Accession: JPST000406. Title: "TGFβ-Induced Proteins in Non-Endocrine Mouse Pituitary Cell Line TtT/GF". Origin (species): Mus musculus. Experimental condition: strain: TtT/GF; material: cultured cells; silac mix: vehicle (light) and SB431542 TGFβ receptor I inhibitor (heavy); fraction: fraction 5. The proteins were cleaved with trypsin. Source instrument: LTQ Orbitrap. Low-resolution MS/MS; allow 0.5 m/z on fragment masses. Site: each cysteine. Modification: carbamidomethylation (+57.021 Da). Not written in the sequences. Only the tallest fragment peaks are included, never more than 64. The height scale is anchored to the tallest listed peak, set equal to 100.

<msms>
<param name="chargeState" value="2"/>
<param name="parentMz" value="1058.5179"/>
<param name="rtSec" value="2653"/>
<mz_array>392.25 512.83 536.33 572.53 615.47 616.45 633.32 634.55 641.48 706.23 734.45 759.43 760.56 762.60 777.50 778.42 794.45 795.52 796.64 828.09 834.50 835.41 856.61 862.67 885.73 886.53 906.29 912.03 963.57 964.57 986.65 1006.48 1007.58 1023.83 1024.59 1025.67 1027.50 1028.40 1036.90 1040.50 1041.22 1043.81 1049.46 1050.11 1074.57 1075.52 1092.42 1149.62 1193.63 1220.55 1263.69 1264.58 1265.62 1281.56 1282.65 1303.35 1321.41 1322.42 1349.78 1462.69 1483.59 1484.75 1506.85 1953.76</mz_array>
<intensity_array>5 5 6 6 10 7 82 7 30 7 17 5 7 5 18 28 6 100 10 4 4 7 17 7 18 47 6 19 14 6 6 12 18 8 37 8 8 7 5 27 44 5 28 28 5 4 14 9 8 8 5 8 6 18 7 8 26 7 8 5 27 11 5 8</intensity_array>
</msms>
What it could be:
1) YLQGMLEAGEGGDR[+6.0201]PGSGGPR[+6.0201] (high, 99%)
Chemical formula: C75[13C]12H138N28O31S
Monoisotopic mass: 2115.0206 Da
Error: +0.3 ppm
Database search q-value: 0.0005
Source protein: PDZ and LIM domain protein 4 (Pdlim4, P70271)
Residues: 213-233
Taxon: Mus musculus
Measured neutral mass: 2115.021 Da
Assignments:
y4	392.25
y11^2	512.83
y6	536.33
y7	633.32
y14^2	641.48
b6	706.23
y16^2	762.60
y8-H2O	777.50
y8-NH3	778.42
y8	795.52
y8+i	796.64
y17^2	828.09
b7	835.41
y18^2	856.61
b8	906.29
b9	963.57
b9+i	964.57
y11-H2O	1006.48
y11-NH3	1007.58
y11	1024.59
y11+i	1025.67
precursor-H2O^2	1049.46
b10-H2O	1074.57
b10	1092.42
b11	1149.62
y13-NH3	1193.63
y14-H2O	1263.69
y14-NH3	1264.58
y14-NH3+i	1265.62
y14	1281.56
y14+i	1282.65
b13-H2O	1303.35
b13	1321.41
b13+i	1322.42
b14	1483.59
b14+i	1484.75
y16-NH3	1506.85